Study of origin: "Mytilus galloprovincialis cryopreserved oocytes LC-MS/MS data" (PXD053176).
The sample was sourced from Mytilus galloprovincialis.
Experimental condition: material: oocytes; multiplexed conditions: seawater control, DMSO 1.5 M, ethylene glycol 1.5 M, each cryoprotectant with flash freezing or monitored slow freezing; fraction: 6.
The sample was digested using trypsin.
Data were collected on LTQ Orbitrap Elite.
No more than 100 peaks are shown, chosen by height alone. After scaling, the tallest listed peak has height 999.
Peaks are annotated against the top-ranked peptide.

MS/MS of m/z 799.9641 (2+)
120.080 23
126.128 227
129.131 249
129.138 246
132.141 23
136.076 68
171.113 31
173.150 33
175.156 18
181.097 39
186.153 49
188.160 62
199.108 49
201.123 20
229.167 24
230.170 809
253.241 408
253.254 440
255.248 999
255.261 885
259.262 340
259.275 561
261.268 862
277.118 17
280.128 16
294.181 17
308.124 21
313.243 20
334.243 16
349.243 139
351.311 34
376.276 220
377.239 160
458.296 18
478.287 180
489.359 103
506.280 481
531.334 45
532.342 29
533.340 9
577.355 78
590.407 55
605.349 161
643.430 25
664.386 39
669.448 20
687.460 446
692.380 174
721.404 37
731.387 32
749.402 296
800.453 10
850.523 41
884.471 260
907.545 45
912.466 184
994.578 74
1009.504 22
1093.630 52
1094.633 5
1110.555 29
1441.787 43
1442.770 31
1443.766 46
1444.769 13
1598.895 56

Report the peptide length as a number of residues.
Length: 10 residues.

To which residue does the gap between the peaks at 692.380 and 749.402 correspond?
Subtraction gives 57.022, which matches the residue mass of glycine (G) (57.021).

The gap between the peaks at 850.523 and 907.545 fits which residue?
A difference of 57.022 is observed; it matches glycine (G), residue mass 57.021.

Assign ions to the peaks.
120.080 [Imm-F] | 126.128 [reporter] | 129.131 [reporter] | 129.138 [reporter] | 136.076 [Imm-Y] | 230.170 [intact tag] | 308.124 [int(SGY)] | 349.243 [a1] | 376.276 [y1] | 377.239 [b1] | 478.287 [a2] | 489.359 [y2] | 506.280 [b2] | 577.355 [a3] | 590.407 [y3] | 605.349 [b3] | 664.386 [a4] | 669.448 [y4-H2O] | 687.460 [y4] | 692.380 [b4] | 721.404 [a5] | 731.387 [b5-H2O] | 749.402 [b5] | 850.523 [y5] | 884.471 [a6] | 907.545 [y6] | 912.466 [b6] | 994.578 [y7]

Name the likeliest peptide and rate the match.
[+229.1629]-FEVSGYPTLK[+229.1629] (99%)